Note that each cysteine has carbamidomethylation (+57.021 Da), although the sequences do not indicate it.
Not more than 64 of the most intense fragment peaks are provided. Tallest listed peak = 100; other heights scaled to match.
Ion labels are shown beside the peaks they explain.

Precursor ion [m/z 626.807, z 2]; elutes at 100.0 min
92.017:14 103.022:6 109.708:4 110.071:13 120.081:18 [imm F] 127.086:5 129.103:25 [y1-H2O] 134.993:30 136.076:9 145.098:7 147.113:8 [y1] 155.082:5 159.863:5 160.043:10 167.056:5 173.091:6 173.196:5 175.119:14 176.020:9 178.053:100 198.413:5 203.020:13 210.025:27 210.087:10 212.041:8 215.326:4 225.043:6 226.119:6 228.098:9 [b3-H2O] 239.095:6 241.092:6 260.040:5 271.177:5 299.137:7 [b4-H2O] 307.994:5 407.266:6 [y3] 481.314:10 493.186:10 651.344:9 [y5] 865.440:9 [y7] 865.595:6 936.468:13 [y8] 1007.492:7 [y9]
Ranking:
#1 GSTAADVDEFLK | 99%
Calculated mass: 1251.5983 Da | Intensity explained: 23% | Bond coverage: 6 of 11 | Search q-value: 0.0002 | Protein's organism: Leishmania tarentolae

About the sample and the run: Species listed for the study: Leishmania tarentolae and Trypanosoma cruzi cruzi. Digestion protease: trypsin. Recorded on Q Exactive.